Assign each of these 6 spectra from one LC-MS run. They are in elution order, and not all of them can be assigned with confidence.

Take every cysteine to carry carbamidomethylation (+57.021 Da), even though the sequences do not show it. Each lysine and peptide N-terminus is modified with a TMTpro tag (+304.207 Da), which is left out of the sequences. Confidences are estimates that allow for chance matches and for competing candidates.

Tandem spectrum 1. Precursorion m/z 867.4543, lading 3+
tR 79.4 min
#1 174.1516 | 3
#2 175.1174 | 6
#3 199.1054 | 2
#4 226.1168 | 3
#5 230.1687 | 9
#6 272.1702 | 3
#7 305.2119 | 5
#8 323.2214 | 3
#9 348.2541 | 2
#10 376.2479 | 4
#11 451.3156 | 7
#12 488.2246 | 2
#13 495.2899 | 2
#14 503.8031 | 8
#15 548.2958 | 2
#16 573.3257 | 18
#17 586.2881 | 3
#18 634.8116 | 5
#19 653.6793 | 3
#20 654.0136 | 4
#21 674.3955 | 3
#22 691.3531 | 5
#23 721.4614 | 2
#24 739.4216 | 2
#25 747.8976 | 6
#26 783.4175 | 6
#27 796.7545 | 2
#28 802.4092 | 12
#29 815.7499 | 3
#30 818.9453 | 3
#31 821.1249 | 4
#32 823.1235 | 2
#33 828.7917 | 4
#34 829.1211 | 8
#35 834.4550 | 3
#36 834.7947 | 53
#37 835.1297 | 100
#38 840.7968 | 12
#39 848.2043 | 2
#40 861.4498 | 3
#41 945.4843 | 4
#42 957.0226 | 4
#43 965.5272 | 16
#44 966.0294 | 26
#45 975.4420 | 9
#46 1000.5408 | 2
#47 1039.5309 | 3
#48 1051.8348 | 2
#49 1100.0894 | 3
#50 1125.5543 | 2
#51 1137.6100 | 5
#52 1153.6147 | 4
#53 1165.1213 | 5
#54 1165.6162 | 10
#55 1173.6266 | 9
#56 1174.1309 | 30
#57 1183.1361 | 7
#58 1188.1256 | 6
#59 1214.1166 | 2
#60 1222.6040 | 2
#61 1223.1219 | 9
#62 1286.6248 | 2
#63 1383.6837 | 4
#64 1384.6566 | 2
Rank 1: AQS[+79.9663]PGAVEEILDRENKR, 90%
Precursor neutral mass: 2599.341 Da
Assigned peaks: 175.1174 -> y1, 226.1168 -> internal PGA, 305.2119 -> intact tag, 348.2541 -> a1, 376.2479 -> b1, 495.2899 -> y5-NH3²⁺, 503.8031 -> y5²⁺, 573.3257 -> b3-H3PO4, 674.3955 -> y8²⁺, 721.4614 -> y3, 834.7947 -> p-H3PO4³⁺, 835.1297 -> p-H3PO4³⁺ iso1, 861.4498 -> p-H2O³⁺, 957.0226 -> y14-NH3²⁺, 965.5272 -> y14²⁺, 966.0294 -> y14²⁺ iso1

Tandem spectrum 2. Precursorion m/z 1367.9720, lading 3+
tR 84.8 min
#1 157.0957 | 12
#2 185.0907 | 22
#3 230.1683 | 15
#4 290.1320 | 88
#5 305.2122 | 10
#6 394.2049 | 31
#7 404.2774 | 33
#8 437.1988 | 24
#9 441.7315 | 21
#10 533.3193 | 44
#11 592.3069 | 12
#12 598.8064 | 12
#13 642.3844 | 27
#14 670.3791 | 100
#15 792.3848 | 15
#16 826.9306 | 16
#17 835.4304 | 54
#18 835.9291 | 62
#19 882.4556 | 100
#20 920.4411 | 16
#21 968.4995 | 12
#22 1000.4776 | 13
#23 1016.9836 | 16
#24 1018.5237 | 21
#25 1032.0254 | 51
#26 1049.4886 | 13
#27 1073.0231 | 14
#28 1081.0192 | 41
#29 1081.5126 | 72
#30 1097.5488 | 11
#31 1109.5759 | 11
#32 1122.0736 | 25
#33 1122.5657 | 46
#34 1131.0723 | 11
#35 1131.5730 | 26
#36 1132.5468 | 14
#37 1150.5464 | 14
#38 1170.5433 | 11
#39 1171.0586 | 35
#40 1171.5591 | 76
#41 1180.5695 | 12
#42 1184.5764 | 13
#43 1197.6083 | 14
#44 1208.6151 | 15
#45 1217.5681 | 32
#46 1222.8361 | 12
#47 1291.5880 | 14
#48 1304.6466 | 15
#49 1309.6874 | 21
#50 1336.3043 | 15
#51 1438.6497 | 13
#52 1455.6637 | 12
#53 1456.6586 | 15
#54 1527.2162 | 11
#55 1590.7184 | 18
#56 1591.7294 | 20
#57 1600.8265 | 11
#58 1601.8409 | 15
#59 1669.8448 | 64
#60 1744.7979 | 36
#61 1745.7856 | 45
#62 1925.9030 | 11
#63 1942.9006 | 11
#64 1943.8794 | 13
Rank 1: VEHPNGTGVLGPHS[+79.9663]PPAQPTPGPPDNTLQETGTFPSS, 30%; or VEHPNGTGVLGPHSPPAQPT[+79.9663]PGPPDNTLQETGTFPSS, 25%
The site of the modification is ambiguous.
Precursor neutral mass: 4100.894 Da
Assigned peaks (best match): 290.1320 -> y3, 305.2122 -> intact tag, 394.2049 -> internal PPAQ, 404.2774 -> b1, 437.1988 -> y4, 533.3193 -> b2, 592.3069 -> internal PPAQPT, 642.3844 -> a3, 670.3791 -> b3, 1171.0586 -> b20-NH3²⁺, 1171.5591 -> b20-NH3²⁺ iso1, 1590.7184 -> y15, 1591.7294 -> y15 iso1, 1744.7979 -> y17, 1942.9006 -> y19

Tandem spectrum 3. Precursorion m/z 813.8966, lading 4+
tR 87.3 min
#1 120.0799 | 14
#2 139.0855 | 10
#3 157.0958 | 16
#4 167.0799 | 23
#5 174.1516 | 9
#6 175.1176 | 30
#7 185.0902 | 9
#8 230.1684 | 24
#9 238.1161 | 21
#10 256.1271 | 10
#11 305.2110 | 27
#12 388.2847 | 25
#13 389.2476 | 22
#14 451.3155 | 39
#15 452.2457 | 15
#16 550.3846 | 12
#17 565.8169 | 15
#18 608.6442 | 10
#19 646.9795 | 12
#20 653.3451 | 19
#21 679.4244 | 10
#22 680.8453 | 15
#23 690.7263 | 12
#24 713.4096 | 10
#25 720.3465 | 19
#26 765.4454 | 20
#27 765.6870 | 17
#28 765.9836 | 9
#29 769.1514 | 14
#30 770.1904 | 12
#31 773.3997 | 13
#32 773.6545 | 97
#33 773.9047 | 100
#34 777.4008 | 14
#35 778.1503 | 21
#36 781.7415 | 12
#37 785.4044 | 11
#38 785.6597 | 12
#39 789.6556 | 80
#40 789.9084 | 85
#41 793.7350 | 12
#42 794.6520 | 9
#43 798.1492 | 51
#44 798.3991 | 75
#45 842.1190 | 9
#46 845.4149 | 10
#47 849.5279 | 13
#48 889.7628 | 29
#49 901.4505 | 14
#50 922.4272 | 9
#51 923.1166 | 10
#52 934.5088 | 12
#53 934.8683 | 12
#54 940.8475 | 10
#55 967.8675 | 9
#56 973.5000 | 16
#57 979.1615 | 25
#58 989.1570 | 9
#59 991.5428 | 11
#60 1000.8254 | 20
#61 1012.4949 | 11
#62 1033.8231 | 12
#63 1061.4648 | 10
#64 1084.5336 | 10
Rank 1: M[+15.9949]PIDLVIDDREGGSKS[+79.9663]DSEDITR, 30%; or M[+15.9949]PIDLVIDDREGGS[+79.9663]KSDSEDITR, 30%
The site of the modification is ambiguous.
Precursor neutral mass: 3251.557 Da
Assigned peaks (best match): 175.1176 -> y1, 305.2110 -> intact tag, 389.2476 -> y3, 452.2457 -> b1, 713.4096 -> b4-CH4SO, 720.3465 -> y6, 777.4008 -> b4, 901.4505 -> b14-NH3²⁺

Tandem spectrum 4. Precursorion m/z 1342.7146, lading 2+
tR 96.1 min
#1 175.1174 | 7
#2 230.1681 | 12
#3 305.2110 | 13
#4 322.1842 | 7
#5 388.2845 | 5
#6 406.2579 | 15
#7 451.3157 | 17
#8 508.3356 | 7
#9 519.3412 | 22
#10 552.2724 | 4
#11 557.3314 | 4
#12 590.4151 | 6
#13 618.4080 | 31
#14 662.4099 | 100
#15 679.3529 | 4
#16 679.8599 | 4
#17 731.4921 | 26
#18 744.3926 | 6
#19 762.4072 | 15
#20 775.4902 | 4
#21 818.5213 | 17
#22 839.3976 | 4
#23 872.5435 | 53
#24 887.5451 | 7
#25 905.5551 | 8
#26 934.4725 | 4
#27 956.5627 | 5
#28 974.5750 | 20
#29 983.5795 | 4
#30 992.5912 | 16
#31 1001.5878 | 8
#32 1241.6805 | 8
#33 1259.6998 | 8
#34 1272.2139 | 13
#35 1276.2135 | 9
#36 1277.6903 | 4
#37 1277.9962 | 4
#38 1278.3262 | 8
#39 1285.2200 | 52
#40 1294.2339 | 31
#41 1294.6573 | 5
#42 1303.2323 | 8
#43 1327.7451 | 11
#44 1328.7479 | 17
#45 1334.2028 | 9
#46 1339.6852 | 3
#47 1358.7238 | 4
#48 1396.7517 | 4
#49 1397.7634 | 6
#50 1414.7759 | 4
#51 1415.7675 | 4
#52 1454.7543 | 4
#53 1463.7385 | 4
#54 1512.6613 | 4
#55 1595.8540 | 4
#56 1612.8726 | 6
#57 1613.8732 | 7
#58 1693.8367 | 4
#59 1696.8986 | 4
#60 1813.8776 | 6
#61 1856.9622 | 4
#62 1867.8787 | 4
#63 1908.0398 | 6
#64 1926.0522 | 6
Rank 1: TLVLSSS[+79.9663]PTSPTQEPLPGGK, 80%; or TLVLSSSPTS[+79.9663]PTQEPLPGGK, 10%; or TLVLSSSPT[+79.9663]SPTQEPLPGGK, 5%
The site of the modification is ambiguous.
Precursor neutral mass: 2683.415 Da
Assigned peaks (best match): 305.2110 -> intact tag, 406.2579 -> b1, 451.3157 -> y1, 508.3356 -> y2, 519.3412 -> b2, 590.4151 -> a3, 618.4080 -> b3, 662.4099 -> y4, 731.4921 -> b4, 775.4902 -> y5, 818.5213 -> b5, 872.5435 -> y6, 887.5451 -> b6-H2O, 905.5551 -> b6, 974.5750 -> b7-H3PO4, 983.5795 -> y7-H2O, 1001.5878 -> y7, 1259.6998 -> b10-H3PO4, 1327.7451 -> y10, 1328.7479 -> y10 iso1, 1334.2028 -> p-NH3²⁺, 1396.7517 -> y11-H2O, 1397.7634 -> y11-H2O iso1, 1414.7759 -> y11, 1415.7675 -> y11 iso1, 1595.8540 -> y13-NH3, 1612.8726 -> y13, 1613.8732 -> y13 iso1

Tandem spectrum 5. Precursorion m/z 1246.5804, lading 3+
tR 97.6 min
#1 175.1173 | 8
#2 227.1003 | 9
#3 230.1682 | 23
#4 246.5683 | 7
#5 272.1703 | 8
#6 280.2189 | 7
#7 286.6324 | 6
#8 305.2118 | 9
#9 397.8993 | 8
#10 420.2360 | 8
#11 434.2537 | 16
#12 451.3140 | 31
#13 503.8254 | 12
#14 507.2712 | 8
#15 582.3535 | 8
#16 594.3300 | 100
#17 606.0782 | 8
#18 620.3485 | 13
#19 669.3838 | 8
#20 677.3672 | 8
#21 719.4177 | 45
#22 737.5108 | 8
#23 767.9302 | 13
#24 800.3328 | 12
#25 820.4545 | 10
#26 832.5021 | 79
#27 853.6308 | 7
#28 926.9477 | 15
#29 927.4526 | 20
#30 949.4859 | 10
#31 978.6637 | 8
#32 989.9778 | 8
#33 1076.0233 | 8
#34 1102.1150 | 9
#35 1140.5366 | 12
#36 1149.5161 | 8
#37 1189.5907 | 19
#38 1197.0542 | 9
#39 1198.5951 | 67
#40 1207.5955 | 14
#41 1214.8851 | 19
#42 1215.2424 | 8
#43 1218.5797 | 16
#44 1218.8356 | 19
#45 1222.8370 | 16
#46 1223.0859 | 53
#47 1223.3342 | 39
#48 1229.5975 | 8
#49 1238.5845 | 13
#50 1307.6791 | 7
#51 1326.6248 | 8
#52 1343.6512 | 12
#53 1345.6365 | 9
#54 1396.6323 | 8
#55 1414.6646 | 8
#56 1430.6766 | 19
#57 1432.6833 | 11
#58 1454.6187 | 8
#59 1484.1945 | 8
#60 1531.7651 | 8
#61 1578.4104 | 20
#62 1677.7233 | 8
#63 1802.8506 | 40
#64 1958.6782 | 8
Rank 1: DSLVLPPTQSSSDSS[+79.9663]PPEVSGPSSSQMSMK, 35%; or DSLVLPPTQSSS[+79.9663]DSSPPEVSGPSSSQMSMK, 15%; or DSLVLPPT[+79.9663]QSSSDSSPPEVSGPSSSQMSMK, 10%; or DSLVLPPTQSS[+79.9663]SDSSPPEVSGPSSSQMSMK, 10%
The site of the modification is ambiguous.
Precursor neutral mass: 3736.719 Da
Assigned peaks (best match): 305.2118 -> intact tag, 420.2360 -> b1, 451.3140 -> y1, 507.2712 -> b2, 582.3535 -> y2, 620.3485 -> b3, 669.3838 -> y3, 719.4177 -> b4, 832.5021 -> b5, 926.9477 -> y15²⁺, 927.4526 -> y15²⁺ iso1, 1149.5161 -> y20-H3PO4²⁺, 1326.6248 -> y10-NH3, 1343.6512 -> y10, 1430.6766 -> y11

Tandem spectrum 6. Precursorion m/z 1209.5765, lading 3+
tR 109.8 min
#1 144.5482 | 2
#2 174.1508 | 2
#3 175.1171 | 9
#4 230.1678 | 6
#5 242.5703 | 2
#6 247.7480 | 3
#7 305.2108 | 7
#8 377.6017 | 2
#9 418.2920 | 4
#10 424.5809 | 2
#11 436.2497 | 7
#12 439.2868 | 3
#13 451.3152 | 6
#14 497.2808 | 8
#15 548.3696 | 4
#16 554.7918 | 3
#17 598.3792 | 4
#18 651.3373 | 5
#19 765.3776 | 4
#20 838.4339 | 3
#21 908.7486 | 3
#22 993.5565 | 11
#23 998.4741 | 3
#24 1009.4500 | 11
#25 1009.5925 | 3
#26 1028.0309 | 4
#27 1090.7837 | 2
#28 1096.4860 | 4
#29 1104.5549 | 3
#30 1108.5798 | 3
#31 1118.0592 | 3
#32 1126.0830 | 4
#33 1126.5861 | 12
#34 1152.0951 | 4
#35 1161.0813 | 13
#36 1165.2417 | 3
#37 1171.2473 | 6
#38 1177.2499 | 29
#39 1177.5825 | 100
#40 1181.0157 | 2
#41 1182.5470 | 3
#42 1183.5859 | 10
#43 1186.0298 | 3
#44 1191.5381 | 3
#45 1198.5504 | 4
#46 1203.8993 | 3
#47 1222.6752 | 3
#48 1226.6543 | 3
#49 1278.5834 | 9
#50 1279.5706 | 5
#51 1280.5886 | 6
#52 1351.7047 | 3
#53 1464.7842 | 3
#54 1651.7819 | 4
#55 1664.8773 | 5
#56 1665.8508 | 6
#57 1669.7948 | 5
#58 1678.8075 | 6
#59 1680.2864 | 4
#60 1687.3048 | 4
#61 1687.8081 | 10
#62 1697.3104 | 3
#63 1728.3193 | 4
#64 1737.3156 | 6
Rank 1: MTNNEDSLS[+79.9663]PTSSTLSNLELDAAEKDR, 85%
Precursor neutral mass: 3625.708 Da
Assigned peaks: 175.1171 -> y1, 305.2108 -> intact tag, 436.2497 -> b1, 497.2808 -> y6²⁺, 554.7918 -> y7²⁺, 651.3373 -> b3, 765.3776 -> b4, 993.5565 -> y6, 1009.4500 -> b6, 1096.4860 -> b7, 1108.5798 -> y7, 1126.0830 -> y18²⁺, 1191.5381 -> b8-H2O, 1203.8993 -> p-NH3³⁺, 1278.5834 -> b9-H3PO4, 1664.8773 -> y12

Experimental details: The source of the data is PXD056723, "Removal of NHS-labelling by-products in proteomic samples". The study covers Homo sapiens and Bos taurus. The study develops a post-labelling treatment to reverse over-labelling of serine, threonine and tyrosine residues by NHS-ester isobaric (TMT) reagents, aiming to improve identification and quantitation. A BSA/casein digest was treated with methanol, ammonium hydroxide, hydroxylamine or methylamine, and TMTpro-labelled Expi293 human cell peptides were quenched with Tris, hydroxylamine or methylamine, then pooled and phospho-enriched to test compatibility with phosphopeptides. Sample details: strain: Expi293; material: cell line tryptic peptides; treatment: pooled quench conditions; extract: phosphopeptide enriched (Zr IMAC); pooled channels: Tris, hydroxylamine, methylamine quench. Protein cleavage by trypsin. Which instrument and fragmentation? Orbitrap Ascend and HCD.